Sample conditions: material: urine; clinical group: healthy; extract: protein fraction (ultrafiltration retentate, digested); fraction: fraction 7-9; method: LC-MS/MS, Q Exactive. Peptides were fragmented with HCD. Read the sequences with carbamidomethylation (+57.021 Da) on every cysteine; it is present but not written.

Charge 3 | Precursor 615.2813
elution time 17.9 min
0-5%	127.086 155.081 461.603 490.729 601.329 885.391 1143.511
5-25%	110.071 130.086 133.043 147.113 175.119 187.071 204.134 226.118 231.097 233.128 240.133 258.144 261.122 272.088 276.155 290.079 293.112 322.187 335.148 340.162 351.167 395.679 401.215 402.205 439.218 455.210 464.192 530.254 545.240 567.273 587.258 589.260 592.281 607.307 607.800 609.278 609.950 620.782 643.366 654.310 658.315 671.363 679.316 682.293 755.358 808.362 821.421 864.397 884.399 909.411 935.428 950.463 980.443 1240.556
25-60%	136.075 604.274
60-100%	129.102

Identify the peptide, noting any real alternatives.
KDCSLPYATESKECR
Confidence: high, 99%
Alternatives: n/a

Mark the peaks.
175.119	y1
335.148	y2
464.192	y3
592.281	y4
679.316	y5
340.162	y5^2
808.362	y6
909.411	y7
455.210	y7^2
980.443	y8
490.729	y8^2
1143.511	y9
1240.556	y10
620.782	y10^2
604.274	b5
351.167	b6^2
864.397	b7
935.428	b8
755.358	b13^2
395.679	y6-H2O^2
226.118	b2-H2O
587.258	b5-NH3
609.278	precursor-H2O^3
231.097	internal TE
233.128	internal PY-CO
240.133	internal KE-H2O
258.144	internal KE
261.122	internal PY
290.079	internal EC
133.043	imm. C(cam)
136.075	imm. Y

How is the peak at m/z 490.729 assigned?
It is y8^2 at m/z 490.729: the last 8 residues (ATESKECR), charge 2+.